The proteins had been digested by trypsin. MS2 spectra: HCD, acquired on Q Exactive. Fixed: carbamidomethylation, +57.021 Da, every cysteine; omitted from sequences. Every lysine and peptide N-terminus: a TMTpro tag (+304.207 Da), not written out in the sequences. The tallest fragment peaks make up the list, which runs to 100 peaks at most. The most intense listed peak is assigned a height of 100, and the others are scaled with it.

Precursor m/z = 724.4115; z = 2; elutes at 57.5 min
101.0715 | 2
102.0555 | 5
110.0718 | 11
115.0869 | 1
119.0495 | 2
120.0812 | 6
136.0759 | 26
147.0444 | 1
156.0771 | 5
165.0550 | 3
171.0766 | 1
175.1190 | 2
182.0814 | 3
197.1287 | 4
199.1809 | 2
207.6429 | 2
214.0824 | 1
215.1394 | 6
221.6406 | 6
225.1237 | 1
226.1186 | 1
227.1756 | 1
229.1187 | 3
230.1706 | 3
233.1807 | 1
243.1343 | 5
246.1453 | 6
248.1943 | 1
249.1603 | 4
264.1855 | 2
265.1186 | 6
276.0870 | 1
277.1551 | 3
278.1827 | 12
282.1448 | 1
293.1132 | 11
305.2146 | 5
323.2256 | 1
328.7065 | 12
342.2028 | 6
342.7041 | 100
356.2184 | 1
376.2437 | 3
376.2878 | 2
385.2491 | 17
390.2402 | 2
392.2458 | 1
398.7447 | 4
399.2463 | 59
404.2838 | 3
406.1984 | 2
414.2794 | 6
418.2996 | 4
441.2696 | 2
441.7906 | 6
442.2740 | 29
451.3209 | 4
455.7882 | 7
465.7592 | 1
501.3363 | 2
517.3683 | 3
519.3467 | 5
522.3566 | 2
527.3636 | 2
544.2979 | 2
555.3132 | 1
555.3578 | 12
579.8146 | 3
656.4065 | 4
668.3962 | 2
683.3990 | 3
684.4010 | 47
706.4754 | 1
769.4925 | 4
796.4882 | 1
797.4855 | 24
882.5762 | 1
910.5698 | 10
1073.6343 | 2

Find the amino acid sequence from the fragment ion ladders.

The precursor at m/z 724.4115 with charge 2+ has a neutral mass of 1446.808 Da.

b series, N-terminal residue first, counted from a proton (1.007):
b1 442.2740: +441.2667 = H with the terminal +304.21
b2 555.3578: +113.0838 = L/I
b3 684.4010: +129.0432 = E
b4 797.4855: +113.0845 = L/I
b5 910.5698: +113.0843 = L/I
b6 1073.6343: +163.0645 = Y
Taking water and the last b ion from MH+ leaves 356.17 = unidentified residues

From these steps alone: HLELLY[356.17]. L = Leu or Ile.

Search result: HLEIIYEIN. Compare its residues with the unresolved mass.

- EIN: calculated 356.170, observed 356.17
Whole peptide: calculated 1446.804 Da, measured 1446.808.

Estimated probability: 0.99
Peak identities:
246.1453 y2
442.2740 b1
555.3578 b2
684.4010 b3
797.4855 b4
399.2463 b4++
910.5698 b5
455.7882 b5++
1073.6343 b6
229.1187 y2-NH3
390.2402 b4-H2O++
414.2794 a1
527.3636 a2
656.4065 a3
769.4925 a4
882.5762 a5
199.1809 internal II-CO
215.1394 internal LE-CO
225.1237 internal LE-H2O
227.1756 internal II
243.1343 internal LE
249.1603 internal IY-CO
265.1186 internal YE-CO
277.1551 internal IY
293.1132 internal YE
356.2184 internal LEI
406.1984 internal IYE
102.0555 E immonium
110.0718 H immonium
136.0759 Y immonium
305.2146 tag ion